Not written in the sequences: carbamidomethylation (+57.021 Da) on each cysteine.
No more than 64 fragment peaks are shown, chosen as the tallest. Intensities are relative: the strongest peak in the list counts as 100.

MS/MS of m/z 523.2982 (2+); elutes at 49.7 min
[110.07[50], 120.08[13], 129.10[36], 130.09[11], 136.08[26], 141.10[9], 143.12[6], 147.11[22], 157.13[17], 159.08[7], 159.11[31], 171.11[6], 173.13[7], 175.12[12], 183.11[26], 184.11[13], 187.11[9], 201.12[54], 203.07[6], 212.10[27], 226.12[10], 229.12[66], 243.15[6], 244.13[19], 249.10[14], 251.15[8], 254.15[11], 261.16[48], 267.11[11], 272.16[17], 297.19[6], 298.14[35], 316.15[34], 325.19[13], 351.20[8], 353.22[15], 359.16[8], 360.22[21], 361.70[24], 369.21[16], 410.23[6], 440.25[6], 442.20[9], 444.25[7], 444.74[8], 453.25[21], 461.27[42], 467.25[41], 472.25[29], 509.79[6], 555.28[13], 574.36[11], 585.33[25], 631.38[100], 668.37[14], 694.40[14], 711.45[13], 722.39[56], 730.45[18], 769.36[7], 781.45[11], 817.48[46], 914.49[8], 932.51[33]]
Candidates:
1. LDSVGITVNK: 0.99
Molecular formula: C45H80N12O16 | Monoisotopic mass: 1044.5815 Da | Intensity explained: 55% | Bond coverage: 9 of 9 | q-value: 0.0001 | Measured neutral mass: 1044.582 Da | Order taken from the database: none
Ion assignments: y1 +K at 147.11; y2 +N at 261.16; y3 +V at 360.22; y4 +T at 461.27; y5 +I at 574.36; y6 +G at 631.38; y7 +V at 730.45; y8 +S at 817.48; y9 +D at 932.51; b2 +LD at 229.12; b3 +S at 316.15; y1-H2O at 129.10; y1-NH3 at 130.09; y2-H2O at 243.15; y2-NH3 at 244.13; y4-NH3 at 444.25; y9-H2O at 914.49; b3-H2O at 298.14; b7-H2O at 668.37; a2 at 201.12; internal GI-CO at 143.12; internal SV-CO at 159.11; internal GI at 171.11; internal SV at 187.11; internal DS at 203.07; internal GIT-H2O at 254.15; internal GIT at 272.16; internal DSVG at 359.16

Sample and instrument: Organism(s): Dehalobacter restrictus. The digestion used trypsin. Tandem mass spectra were obtained on Orbitrap Exploris 480 by means of HCD fragmentation.